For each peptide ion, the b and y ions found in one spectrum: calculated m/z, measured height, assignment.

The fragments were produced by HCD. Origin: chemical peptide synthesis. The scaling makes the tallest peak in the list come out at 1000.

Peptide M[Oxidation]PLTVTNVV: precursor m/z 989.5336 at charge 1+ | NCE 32
(217.155 59) <y2>
(245.095 743) <b2>
(331.198 25) <y3>
(358.180 1000) <b3>
(432.245 47) <y4>
(459.227 782) <b4>
(531.314 17) <y5>
(558.296 311) <b5>
(632.361 37) <y6>
(659.343 167) <b6>
(773.386 237) <b7>
(842.498 32) <y8>
(872.455 190) <b8>

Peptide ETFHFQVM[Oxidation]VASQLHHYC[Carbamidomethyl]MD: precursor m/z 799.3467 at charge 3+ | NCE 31
(134.045 159) <y1>
(231.098 337) <b2>
(265.085 375) <y2>
(395.680 166) <b6^2+>
(425.116 351) <y3>
(445.214 370) <b7^2+>
(515.225 377) <b4>
(518.732 729) <b8^2+>
(568.266 221) <b9^2+>
(603.784 439) <b10^2+>
(631.258 113) <y10^2+>
(662.293 409) <b5>
(711.330 324) <b12^2+>
(725.238 618) <y5>
(790.352 708) <b6>
(862.297 435) <y6>
(889.420 1000) <b7>
(904.930 125) <b15^2+>
(941.408 98) <y15^2+>
(975.381 338) <y7>
(986.462 109) <b16^2+>
(1036.456 617) <b8>
(1135.524 195) <b9>
(1190.472 799) <y9>
(1206.561 140) <b10>
(1261.509 485) <y10>
(1360.577 210) <y11>

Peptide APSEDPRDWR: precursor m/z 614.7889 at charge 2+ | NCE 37
(169.097 48) <b2>
(175.119 193) <y1>
(256.129 11) <b3>
(361.198 1000) <y2>
(365.193 741) <y5^2+>
(385.172 20) <b4>
(476.225 33) <y3>
(500.199 42) <b5>
(579.270 42) <y9^2+>
(729.379 93) <y5>
(753.353 19) <b7>
(868.380 259) <b8>

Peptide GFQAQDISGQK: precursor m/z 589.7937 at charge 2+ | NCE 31
(147.113 133) <y1>
(205.097 327) <b2>
(275.171 25) <y2>
(332.193 172) <y3>
(333.156 378) <b3>
(388.201 30) <y7^2+>
(404.193 133) <b4>
(419.225 508) <y4>
(487.749 73) <y9^2+>
(532.309 200) <y5>
(561.283 29) <y10^2+>
(647.336 392) <y6>
(760.362 23) <b7>
(775.394 424) <y7>
(846.432 1000) <y8>
(974.490 217) <y9>

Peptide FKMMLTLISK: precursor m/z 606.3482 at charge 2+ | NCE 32
(147.113 231) <y1>
(234.145 269) <y2>
(276.171 421) <b2>
(347.229 106) <y3>
(407.211 212) <b3>
(460.313 63) <y4>
(532.814 286) <y9^2+>
(561.361 141) <y5>
(674.445 207) <y6>
(805.485 370) <y7>
(865.467 121) <b7>
(936.526 1000) <y8>

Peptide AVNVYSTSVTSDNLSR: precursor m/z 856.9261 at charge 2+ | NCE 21
(171.113 78) <b2>
(175.119 71) <y1>
(262.151 175) <y2>
(285.156 540) <b3>
(375.235 46) <y3>
(384.224 767) <b4>
(489.278 81) <y4>
(547.287 437) <b5>
(604.305 123) <y5>
(634.320 161) <b6>
(665.318 39) <y12^2+>
(691.337 369) <y6>
(735.367 122) <b7>
(771.873 166) <y14^2+>
(792.385 969) <y7>
(822.399 151) <b8>
(891.453 410) <y8>
(921.468 53) <b9>
(978.485 491) <y9>
(1022.515 98) <b10>
(1079.533 428) <y10>
(1166.565 941) <y11>
(1329.628 1000) <y12>
(1428.697 100) <y13>
(1451.701 59) <b14>
(1542.740 53) <y14>

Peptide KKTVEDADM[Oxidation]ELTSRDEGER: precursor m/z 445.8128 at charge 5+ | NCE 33
(129.102 219) <b2^2+>
(175.119 218) <y1>
(181.095 6) <y3^2+>
(257.197 20) <b2>
(258.145 5) <b7^3+>
(304.162 14) <y2>
(345.499 9) <b9^3+>
(351.195 15) <b6^2+>
(361.183 64) <y3>
(381.180 16) <y6^2+>
(386.714 37) <b7^2+>
(424.696 149) <y7^2+>
(426.208 45) <b11^3+>
(444.227 194) <b8^2+>
(457.313 9) <b4>
(475.220 1000) <y8^2+>
(490.226 75) <y4>
(517.745 59) <b9^2+>
(531.762 234) <y9^2+>
(582.266 41) <b10^2+>
(586.356 19) <b5>
(596.284 70) <y10^2+>
(605.253 29) <y5>
(701.383 12) <b6>
(772.420 11) <b7>
(887.447 23) <b8>

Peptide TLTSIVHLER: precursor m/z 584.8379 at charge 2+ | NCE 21
(175.119 66) <y1>
(215.139 364) <b2>
(304.162 61) <y2>
(316.187 122) <b3>
(383.732 14) <y6^2+>
(403.219 47) <b4>
(417.246 94) <y3>
(427.248 91) <y7^2+>
(477.772 1000) <y8^2+>
(516.303 80) <b5>
(534.314 83) <y9^2+>
(554.305 320) <y4>
(615.371 51) <b6>
(653.373 513) <y5>
(752.430 63) <b7>
(766.457 113) <y6>
(853.489 241) <y7>
(865.514 47) <b8>
(954.537 588) <y8>
(994.557 53) <b9>

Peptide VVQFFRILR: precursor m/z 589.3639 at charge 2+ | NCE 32
(175.119 1000) <y1>
(199.144 257) <b2>
(288.203 101) <y2>
(327.203 195) <b3>
(352.732 15) <y5^2+>
(389.224 31) <b6^2+>
(401.287 144) <y3>
(426.266 52) <y6^2+>
(474.271 43) <b4>
(490.295 202) <y7^2+>
(539.830 232) <y8^2+>
(621.340 17) <b5>
(704.457 47) <y5>
(777.441 87) <b6>
(851.525 55) <y6>
(890.525 104) <b7>
(979.584 98) <y7>
(1003.609 367) <b8>

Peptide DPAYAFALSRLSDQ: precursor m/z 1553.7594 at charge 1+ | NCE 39
(147.076 34) <y1>
(213.087 147) <b2>
(262.103 41) <y2>
(284.124 482) <b3>
(349.135 30) <y3>
(447.187 198) <b4>
(462.219 24) <y4>
(518.225 394) <b5>
(618.321 56) <y5>
(665.293 218) <b6>
(705.353 71) <y6>
(736.330 177) <b7>
(818.437 32) <y7>
(849.414 41) <b8>
(889.474 40) <y8>
(1036.542 34) <y9>
(1092.547 28) <b10>
(1292.663 741) <b12>
(1341.680 32) <y12>
(1407.690 168) <b13>
(1438.733 1000) <y13>

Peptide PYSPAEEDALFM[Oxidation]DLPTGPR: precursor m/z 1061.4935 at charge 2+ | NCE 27
(175.119 36) <y1>
(261.123 28) <b2>
(348.155 235) <b3>
(445.208 50) <b4>
(516.245 47) <b5>
(527.294 493) <y5>
(640.378 283) <y6>
(645.288 70) <b6>
(755.405 91) <y7>
(774.330 41) <b7>
(887.919 1000) <y16^2+>
(889.357 64) <b8>
(902.440 142) <y8>
(960.395 70) <b9>
(1049.508 319) <y9>
(1073.479 69) <b10>
(1162.593 176) <y10>
(1220.547 47) <b11>
(1233.630 173) <y11>
(1348.657 164) <y12>
(1477.699 122) <y13>
(1482.609 57) <b13>
(1595.693 71) <b14>
(1606.742 77) <y14>
(1677.779 64) <y15>
(1774.832 207) <y16>

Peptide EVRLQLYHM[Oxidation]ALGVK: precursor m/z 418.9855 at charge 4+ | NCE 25
(147.113 797) <y1>
(229.118 39) <b2>
(246.181 51) <y2>
(303.203 501) <y3>
(349.860 49) <y9^3+>
(370.227 37) <b6^2+>
(386.213 525) <y7^2+>
(416.287 107) <y4>
(467.744 1000) <y8^2+>
(482.275 303) <y12^3+>
(487.324 65) <y5>
(515.297 102) <y13^3+>
(524.286 862) <y9^2+>
(588.316 61) <y10^2+>
(629.324 30) <b10^2+>
(634.359 224) <y6>
(685.866 22) <b11^2+>
(739.446 35) <b6>
(771.418 190) <y7>

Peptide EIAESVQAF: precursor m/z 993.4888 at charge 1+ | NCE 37
(166.086 676) <y1>
(237.123 81) <y2>
(243.134 1000) <b2>
(314.171 708) <b3>
(365.182 90) <y3>
(443.214 203) <b4>
(464.250 28) <y4>
(530.246 121) <b5>
(629.314 19) <b6>

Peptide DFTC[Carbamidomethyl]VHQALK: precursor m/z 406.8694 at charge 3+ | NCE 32
(147.113 1000) <y1>
(230.150 47) <y4^2+>
(260.197 246) <y2>
(263.103 148) <b2>
(298.679 168) <y5^2+>
(331.234 186) <y3>
(348.214 135) <y6^2+>
(428.229 445) <y7^2+>
(459.293 293) <y4>
(478.753 439) <y8^2+>
(552.287 32) <y9^2+>
(596.352 748) <y5>
(695.420 542) <y6>
(855.451 119) <y7>